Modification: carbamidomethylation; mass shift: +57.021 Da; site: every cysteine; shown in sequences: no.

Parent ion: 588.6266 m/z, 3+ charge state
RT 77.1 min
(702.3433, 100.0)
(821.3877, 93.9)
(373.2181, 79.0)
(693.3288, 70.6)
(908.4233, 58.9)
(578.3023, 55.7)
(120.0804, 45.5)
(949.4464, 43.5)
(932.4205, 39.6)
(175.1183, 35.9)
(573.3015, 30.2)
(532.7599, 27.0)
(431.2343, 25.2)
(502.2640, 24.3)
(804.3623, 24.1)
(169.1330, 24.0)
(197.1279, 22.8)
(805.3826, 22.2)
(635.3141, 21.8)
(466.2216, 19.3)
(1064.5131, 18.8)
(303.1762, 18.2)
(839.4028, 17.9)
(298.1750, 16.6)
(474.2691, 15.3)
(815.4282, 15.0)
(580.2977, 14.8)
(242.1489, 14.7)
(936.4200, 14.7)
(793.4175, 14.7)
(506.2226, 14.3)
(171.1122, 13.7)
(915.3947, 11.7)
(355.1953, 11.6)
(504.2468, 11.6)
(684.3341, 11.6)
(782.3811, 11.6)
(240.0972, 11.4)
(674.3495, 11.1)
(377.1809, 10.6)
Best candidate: PVTGFAEIQQDFQQR
ID confidence: secure, 99%
Close rivals: n/a
Modified residues: none; Molecular formula: C78H118N22O25; Mass error: -3.3 ppm; Matched intensity: 68%; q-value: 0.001; Protein match: PDZ domain-containing protein (NVIE_002040, A0A060HMI8); Organism: Nitrososphaera viennensis; Precursor neutral mass: 1762.858 Da
Marked peaks:
ion	m/z
Imm-F	120.0804
a2	169.1330
y1	175.1183
b2	197.1279
int IQ	242.1489
b3	298.1750
y2	303.1762
b4	355.1953
int TGFA	377.1809
y3	431.2343
y7-H2O²⁺	466.2216
a5	474.2691
b5	502.2640
b6	573.3015
y4	578.3023
a7	674.3495
b7-H2O	684.3341
y5	693.3288
b7	702.3433
y6-NH3	804.3623
b8	815.4282
y6	821.3877
y7-NH3	932.4205
y7	949.4464

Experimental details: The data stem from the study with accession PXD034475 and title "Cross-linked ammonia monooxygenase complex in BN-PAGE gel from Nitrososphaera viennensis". This one is from Nitrososphaera viennensis EN76. Conditions of this sample: strain: EN76; material: membrane protein complex (ammonia monooxygenase band); treatment: DSSO cross-linking; medium: freshwater medium with ammonium chloride and pyruvate, continuous culture; extract: DDM membrane extract, BN-PAGE band 7. Proteins were cut into peptides with trypsin. The peptide ions were fragmented by HCD; the mass spectrometer was Q Exactive HF.